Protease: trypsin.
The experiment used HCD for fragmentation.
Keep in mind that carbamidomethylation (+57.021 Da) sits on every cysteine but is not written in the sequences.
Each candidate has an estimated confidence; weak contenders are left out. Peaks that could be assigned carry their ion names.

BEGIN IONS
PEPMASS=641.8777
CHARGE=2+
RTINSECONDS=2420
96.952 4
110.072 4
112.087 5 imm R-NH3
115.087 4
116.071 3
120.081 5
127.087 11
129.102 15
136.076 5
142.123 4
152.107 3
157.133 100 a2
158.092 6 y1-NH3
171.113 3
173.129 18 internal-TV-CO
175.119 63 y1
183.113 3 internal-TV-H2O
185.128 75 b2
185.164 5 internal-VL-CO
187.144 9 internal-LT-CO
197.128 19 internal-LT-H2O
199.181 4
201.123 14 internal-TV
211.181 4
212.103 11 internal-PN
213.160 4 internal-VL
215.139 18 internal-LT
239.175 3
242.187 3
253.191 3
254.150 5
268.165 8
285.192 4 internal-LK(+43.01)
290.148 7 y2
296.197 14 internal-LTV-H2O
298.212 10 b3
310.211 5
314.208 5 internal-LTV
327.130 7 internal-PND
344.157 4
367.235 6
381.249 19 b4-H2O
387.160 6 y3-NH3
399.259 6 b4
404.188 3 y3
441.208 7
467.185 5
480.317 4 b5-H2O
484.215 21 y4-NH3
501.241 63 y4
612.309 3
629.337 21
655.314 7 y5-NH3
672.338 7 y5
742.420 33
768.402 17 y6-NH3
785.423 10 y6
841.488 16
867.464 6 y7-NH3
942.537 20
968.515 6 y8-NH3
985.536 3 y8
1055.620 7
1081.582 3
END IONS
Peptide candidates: {"AILTVLK(+43.01)PNDR": "80%"}
Observed mass: 1281.741 Da